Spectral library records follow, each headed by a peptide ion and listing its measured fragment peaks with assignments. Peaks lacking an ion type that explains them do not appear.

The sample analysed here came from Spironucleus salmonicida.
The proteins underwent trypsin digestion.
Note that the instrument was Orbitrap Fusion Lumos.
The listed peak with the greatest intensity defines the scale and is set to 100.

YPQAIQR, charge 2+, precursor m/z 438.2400
> 136.075 37 imm Y
> 175.118 18 y1
> 198.123 6 PQ-CO internal
> 226.118 20 PQ internal
> 233.127 15 a2
> 242.149 2 IQ internal
> 261.122 8 b2
> 286.150 8 y2-NH3
> 297.154 7 PQA internal
> 303.177 10 y2
> 313.186 3 QAI internal
> 348.194 21 y6-NH3++
> 356.707 100 y6++
> 389.180 2 b3
> 410.237 2 PQAI internal
> 416.259 16 y3
> 487.297 86 y4
> 598.328 23 y5-NH3
> 615.354 88 y5
> 695.379 2 y6-NH3
> 712.407 49 y6
Confidence in the match: high, 99%

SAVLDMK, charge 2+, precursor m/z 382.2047
> 129.102 38 y1-H2O
> 130.086 11 y1-NH3
> 131.081 70 a2
> 147.112 20 y1
> 159.076 29 b2
> 185.164 15 VL-CO internal
> 213.159 7 VL internal
> 258.143 12 b3
> 260.142 9 y2-H2O
> 278.152 100 y2
> 303.168 5 y5++
> 328.185 45 VLD internal
> 393.178 42 y3
> 506.262 72 y4
> 605.330 89 y5
> 676.367 17 y6
Confidence in the match: high, 99%